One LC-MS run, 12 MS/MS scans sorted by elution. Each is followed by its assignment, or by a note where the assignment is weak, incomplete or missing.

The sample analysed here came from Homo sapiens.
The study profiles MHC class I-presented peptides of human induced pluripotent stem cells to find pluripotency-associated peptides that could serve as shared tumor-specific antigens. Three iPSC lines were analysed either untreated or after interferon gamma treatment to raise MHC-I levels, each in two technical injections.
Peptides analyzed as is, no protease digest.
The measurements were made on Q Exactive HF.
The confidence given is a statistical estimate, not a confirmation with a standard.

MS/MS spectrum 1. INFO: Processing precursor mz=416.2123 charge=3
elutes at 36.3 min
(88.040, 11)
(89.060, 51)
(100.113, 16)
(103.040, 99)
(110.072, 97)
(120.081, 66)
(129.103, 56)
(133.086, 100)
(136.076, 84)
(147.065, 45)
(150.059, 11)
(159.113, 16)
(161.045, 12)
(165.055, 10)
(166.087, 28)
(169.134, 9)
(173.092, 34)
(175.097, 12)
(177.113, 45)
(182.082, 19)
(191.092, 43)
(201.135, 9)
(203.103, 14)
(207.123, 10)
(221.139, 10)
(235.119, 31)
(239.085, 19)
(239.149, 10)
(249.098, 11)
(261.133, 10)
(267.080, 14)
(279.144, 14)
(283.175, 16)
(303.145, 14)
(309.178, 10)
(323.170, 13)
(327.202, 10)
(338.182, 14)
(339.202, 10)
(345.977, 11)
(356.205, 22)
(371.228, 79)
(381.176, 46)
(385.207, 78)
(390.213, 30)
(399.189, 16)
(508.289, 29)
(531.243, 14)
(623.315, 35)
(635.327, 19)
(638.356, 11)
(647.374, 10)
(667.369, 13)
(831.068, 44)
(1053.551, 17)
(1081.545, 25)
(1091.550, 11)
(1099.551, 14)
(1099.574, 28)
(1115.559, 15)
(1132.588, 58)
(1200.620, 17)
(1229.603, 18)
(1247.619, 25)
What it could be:
  HQWQHKVHF	possible
Observed mass: 1245.615 Da
Matched peaks: 110.072 -> imm H | 120.081 -> imm F | 166.087 -> y1 | 249.098 -> b2-NH3 | 303.145 -> y2 | 667.369 -> y5 | 1053.551 -> a8 | 1081.545 -> b8

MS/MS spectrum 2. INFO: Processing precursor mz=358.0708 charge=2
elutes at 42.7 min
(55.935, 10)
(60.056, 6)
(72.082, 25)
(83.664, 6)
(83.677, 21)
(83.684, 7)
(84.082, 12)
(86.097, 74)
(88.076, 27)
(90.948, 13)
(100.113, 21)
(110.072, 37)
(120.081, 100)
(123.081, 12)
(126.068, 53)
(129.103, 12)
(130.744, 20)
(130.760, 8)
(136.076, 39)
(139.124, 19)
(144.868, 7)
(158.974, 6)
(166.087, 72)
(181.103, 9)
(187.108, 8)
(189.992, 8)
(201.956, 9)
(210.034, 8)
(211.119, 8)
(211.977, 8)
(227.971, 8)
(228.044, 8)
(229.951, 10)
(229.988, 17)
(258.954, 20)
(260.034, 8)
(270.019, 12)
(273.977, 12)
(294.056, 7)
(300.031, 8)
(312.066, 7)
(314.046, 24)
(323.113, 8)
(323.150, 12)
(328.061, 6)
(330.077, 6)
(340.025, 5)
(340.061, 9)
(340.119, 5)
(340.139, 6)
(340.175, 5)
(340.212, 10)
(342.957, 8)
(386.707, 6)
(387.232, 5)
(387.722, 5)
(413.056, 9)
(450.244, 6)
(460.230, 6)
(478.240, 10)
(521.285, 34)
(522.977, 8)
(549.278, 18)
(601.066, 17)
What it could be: unknown
Observed mass: 714.127 Da

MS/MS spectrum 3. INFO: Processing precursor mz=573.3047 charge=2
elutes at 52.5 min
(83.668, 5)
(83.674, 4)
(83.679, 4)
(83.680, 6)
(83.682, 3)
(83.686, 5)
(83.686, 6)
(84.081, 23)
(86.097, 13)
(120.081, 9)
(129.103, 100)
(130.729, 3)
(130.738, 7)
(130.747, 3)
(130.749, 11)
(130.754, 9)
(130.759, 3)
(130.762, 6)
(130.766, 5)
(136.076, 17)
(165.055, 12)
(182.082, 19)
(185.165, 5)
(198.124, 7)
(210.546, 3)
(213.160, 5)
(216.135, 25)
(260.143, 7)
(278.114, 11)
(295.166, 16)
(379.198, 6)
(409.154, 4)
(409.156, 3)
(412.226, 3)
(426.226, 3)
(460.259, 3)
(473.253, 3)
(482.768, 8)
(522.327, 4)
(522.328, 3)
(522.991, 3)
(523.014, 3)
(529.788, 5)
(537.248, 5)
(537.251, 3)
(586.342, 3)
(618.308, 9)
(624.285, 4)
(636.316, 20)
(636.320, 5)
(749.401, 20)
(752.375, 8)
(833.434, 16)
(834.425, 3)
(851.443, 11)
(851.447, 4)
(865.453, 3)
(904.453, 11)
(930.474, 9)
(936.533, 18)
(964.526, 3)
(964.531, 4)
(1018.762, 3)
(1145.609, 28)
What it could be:
  SKYNMKVLY	confident
Mods: none | Mass error: -0.2 ppm | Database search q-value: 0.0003 | Organism: Homo sapiens | Observed mass: 1144.595 Da
Matched peaks: 84.081 -> imm K-NH3 | 86.097 -> imm L/I | 136.076 -> imm Y | 182.082 -> y1 | 198.124 -> b2-H2O | 216.135 -> b2 | 295.166 -> y2 | 379.198 -> b3 | 409.154 -> internal YNM | 426.226 -> b7++ | 473.253 -> internal NMKV | 482.768 -> b8++ | 522.328 -> y4 | 529.788 -> y8++ | 537.248 -> internal KYNM | 624.285 -> b5 | 752.375 -> b6 | 833.434 -> b7-H2O | 834.425 -> b7-NH3 | 851.443 -> b7 | 930.474 -> y7 | 936.533 -> a8 | 964.526 -> b8 | 1145.609 -> parent

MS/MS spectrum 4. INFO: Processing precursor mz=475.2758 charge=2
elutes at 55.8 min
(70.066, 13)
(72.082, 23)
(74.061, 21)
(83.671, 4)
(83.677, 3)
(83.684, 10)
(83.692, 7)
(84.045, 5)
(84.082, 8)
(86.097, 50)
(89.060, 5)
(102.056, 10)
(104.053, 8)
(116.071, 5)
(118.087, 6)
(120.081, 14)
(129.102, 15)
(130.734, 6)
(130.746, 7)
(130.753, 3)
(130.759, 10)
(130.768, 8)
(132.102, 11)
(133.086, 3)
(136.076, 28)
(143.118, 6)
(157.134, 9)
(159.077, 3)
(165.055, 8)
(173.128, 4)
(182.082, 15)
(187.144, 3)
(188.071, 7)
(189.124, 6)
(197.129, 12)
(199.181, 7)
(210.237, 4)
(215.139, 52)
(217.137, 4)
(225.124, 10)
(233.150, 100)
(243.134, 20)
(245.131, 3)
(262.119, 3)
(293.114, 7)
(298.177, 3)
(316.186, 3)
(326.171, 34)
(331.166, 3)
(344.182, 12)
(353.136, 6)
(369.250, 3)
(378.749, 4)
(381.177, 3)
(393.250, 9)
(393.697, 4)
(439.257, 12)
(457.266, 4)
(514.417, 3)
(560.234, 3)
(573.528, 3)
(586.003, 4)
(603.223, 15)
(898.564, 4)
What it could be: unassigned
Observed mass: 948.537 Da

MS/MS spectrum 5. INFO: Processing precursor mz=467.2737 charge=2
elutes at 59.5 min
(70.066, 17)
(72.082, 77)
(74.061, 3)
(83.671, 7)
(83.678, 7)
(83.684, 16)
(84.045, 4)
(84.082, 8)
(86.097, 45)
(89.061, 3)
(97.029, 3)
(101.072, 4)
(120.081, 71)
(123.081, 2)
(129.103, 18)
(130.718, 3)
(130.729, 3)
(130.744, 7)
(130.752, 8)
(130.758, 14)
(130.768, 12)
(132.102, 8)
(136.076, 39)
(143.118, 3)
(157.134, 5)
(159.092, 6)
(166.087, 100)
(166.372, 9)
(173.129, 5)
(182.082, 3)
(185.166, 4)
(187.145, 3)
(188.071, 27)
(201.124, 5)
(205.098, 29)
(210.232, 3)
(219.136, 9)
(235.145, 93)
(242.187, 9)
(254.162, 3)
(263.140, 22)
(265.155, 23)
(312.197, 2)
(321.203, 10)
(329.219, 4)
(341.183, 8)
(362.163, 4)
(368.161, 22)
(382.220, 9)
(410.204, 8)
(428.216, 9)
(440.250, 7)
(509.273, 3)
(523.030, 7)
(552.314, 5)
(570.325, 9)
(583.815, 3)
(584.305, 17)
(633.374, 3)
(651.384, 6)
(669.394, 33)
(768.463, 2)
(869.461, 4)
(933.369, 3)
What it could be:
  LKSPGSVVF	probable
Mods: none | Mass error: -0.3 ppm | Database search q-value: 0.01 | Organism: Homo sapiens | Observed mass: 932.533 Da
Matched peaks: 70.066 -> imm P | 72.082 -> imm V | 84.082 -> imm K-NH3 | 86.097 -> imm L/I | 120.081 -> imm F | 166.087 -> y1 | 242.187 -> b2 | 265.155 -> y2 | 329.219 -> b3 | 341.183 -> internal PGSV | 440.250 -> internal PGSVV | 552.314 -> b6-H2O | 570.325 -> b6 | 651.384 -> b7-H2O | 669.394 -> b7 | 768.463 -> b8

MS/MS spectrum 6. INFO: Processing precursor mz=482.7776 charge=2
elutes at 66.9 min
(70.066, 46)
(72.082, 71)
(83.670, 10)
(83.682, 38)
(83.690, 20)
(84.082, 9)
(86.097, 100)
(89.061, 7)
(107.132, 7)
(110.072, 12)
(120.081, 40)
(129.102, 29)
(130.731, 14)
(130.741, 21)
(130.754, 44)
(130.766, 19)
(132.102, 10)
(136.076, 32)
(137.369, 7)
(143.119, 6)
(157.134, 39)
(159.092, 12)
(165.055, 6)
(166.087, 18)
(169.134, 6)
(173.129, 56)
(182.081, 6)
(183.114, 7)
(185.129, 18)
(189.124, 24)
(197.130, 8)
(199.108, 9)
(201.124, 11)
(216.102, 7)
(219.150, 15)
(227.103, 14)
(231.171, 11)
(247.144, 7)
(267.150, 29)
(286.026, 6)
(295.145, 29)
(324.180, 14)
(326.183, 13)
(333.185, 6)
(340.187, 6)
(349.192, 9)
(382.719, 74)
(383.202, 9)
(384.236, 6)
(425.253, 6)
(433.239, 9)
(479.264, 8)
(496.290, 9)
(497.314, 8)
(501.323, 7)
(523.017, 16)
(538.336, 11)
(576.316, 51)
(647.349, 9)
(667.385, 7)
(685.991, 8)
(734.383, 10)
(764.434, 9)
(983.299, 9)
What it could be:
  SLPELVHAV	confident
Mods: none | Mass error: +1.8 ppm | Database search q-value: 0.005 | Organism: Homo sapiens | Observed mass: 963.541 Da
Matched peaks: 70.066 -> imm P | 72.082 -> imm V | 86.097 -> imm L/I | 110.072 -> imm H | 173.129 -> a2 | 183.114 -> b2-H2O | 189.124 -> y2 | 201.124 -> b2 | 326.183 -> y3 | 340.187 -> internal LPE | 382.719 -> y7++ | 425.253 -> y4 | 479.264 -> internal ELVH | 538.336 -> y5 | 576.316 -> internal PELVH | 647.349 -> internal PELVHA | 667.385 -> y6 | 764.434 -> y7

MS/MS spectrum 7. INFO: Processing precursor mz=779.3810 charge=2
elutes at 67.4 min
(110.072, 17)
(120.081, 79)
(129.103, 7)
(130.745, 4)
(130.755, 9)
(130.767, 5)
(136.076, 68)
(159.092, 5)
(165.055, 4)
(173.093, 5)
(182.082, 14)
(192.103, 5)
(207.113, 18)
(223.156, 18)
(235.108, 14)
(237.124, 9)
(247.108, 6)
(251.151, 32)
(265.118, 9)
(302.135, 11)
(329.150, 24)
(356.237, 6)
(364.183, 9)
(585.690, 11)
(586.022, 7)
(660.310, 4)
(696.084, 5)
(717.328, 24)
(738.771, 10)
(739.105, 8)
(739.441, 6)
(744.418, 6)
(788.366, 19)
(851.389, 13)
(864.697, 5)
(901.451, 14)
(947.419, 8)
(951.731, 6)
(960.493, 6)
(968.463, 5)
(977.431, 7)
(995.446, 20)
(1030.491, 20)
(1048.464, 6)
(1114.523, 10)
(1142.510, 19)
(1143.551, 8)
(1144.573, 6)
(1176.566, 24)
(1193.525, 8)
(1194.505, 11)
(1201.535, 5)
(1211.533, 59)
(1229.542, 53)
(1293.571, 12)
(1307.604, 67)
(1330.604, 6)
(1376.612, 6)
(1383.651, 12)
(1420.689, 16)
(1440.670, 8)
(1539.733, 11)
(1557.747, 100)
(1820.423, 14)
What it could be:
  HLMSESEWRNLGV	confident
Mods: none | Mass error: +4.4 ppm | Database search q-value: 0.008 | Organism: Homo sapiens | Observed mass: 1556.747 Da
Matched peaks: 110.072 -> imm H | 159.092 -> imm W | 223.156 -> a2 | 251.151 -> b2 | 364.183 -> b3-H2O | 744.418 -> y6 | 960.493 -> y8 | 1176.566 -> y10 | 1307.604 -> y11 | 1383.651 -> b11 | 1420.689 -> y12 | 1440.670 -> b12 | 1557.747 -> parent

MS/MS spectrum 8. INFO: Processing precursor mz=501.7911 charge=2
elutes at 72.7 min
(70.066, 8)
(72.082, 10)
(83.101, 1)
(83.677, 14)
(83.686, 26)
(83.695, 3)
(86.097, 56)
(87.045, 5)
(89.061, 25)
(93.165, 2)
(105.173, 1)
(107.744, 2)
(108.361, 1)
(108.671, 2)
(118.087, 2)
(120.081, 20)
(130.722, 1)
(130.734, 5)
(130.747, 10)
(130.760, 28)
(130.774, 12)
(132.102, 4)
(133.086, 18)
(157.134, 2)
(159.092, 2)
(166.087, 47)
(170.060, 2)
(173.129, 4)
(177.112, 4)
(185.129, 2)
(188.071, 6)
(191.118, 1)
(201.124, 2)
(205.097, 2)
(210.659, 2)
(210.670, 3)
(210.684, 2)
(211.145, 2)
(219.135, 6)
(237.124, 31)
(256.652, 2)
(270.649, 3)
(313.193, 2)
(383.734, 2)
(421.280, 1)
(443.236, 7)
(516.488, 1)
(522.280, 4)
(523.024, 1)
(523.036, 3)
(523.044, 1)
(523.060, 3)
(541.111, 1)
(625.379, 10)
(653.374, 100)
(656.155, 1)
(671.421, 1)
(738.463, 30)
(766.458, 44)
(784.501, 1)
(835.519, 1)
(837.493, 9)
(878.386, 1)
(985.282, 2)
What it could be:
  RQGTPLIAF	probable
Mods: none | Mass error: +1.8 ppm | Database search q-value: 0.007 | Organism: Homo sapiens | Observed mass: 1001.568 Da
Matched peaks: 70.066 -> imm P | 86.097 -> imm L/I | 120.081 -> imm F | 157.134 -> internal IA-CO | 166.087 -> y1 | 185.129 -> internal IA | 211.145 -> internal PL | 237.124 -> y2 | 270.649 -> b5++ | 383.734 -> b7++ | 443.236 -> b4 | 522.280 -> b5-H2O | 625.379 -> a6 | 653.374 -> b6 | 738.463 -> a7 | 766.458 -> b7 | 837.493 -> b8

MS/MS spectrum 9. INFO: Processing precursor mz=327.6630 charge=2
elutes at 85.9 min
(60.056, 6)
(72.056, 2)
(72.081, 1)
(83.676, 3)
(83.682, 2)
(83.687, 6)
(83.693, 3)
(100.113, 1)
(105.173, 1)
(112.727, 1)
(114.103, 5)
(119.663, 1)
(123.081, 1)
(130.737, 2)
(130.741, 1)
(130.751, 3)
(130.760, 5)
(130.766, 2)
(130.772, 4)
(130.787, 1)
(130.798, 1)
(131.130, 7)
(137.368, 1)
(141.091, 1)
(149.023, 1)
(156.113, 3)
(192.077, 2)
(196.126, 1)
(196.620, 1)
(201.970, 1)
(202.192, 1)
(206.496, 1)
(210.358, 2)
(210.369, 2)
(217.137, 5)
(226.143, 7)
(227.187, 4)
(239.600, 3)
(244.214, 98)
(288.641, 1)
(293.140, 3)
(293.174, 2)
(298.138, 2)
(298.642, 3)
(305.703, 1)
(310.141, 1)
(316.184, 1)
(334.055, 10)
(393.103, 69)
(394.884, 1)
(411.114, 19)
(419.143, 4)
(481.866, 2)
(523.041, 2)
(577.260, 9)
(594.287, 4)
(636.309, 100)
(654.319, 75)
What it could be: unknown
Observed mass: 653.311 Da

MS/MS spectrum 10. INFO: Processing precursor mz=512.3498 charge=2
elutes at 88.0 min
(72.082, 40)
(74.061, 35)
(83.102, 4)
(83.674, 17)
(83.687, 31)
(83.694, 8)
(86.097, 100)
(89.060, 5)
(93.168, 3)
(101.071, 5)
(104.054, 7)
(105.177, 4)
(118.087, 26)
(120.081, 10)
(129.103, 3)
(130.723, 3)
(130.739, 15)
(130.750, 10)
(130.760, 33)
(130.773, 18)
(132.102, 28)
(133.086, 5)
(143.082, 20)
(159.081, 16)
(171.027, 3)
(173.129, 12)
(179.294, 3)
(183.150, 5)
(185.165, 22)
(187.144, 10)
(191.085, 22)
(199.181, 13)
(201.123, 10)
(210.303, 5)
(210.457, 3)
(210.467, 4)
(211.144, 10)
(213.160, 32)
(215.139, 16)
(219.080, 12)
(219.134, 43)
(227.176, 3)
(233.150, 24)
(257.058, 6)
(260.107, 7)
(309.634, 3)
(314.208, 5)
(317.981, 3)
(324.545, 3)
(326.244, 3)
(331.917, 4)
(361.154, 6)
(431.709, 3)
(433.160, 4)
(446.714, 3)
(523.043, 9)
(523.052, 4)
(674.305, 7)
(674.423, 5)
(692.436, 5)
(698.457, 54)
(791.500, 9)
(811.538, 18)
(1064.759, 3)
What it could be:
  VLLPLRVTL	possible
Observed mass: 1022.685 Da
Matched peaks: 72.082 -> imm V | 74.061 -> imm T | 86.097 -> imm L/I | 132.102 -> y1 | 185.165 -> a2 | 213.160 -> b2 | 215.139 -> y2-H2O | 233.150 -> y2 | 314.208 -> y3-H2O | 326.244 -> b3 | 698.457 -> y6 | 811.538 -> y7

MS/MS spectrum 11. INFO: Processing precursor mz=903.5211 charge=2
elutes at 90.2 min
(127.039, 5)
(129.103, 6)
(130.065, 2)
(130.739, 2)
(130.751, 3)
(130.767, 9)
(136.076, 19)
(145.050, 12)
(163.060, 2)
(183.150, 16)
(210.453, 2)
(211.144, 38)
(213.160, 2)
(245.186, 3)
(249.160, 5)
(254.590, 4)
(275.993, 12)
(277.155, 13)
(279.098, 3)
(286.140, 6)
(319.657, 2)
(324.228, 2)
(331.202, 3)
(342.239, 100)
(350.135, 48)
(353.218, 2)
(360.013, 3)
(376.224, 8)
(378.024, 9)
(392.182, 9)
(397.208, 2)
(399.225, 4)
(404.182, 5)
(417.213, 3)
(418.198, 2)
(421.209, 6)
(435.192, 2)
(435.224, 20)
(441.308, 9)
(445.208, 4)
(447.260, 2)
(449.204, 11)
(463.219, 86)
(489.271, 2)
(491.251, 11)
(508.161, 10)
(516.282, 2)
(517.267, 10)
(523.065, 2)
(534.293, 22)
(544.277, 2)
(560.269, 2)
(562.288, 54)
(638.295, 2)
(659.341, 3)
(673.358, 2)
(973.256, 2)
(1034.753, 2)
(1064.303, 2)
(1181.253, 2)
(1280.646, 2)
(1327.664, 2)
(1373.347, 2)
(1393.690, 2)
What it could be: no confident match
Observed mass: 1805.028 Da

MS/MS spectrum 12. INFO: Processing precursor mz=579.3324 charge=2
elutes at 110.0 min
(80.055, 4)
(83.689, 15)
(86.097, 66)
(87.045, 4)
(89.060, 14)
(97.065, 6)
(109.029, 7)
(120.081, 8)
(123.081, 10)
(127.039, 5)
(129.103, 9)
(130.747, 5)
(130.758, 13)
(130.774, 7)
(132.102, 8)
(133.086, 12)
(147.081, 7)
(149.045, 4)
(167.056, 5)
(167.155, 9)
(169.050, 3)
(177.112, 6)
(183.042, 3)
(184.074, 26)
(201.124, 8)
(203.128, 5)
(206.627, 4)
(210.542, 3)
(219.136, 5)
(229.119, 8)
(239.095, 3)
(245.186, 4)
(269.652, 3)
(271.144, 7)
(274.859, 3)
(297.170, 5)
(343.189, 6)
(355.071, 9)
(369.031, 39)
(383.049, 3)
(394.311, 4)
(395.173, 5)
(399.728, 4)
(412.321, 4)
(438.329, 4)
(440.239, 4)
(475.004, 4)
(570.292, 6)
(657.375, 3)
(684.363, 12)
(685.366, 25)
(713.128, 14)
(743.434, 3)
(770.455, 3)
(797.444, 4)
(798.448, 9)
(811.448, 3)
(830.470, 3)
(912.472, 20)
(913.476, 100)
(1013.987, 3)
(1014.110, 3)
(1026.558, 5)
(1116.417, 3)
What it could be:
  KQWLEIDLL	likely
Observed mass: 1156.650 Da
Matched peaks: 86.097 -> imm L/I | 132.102 -> y1 | 245.186 -> y2 | 343.189 -> b5++ | 399.728 -> b6++ | 657.375 -> a5 | 685.366 -> b5 | 770.455 -> a6 | 798.448 -> b6 | 913.476 -> b7 | 1026.558 -> b8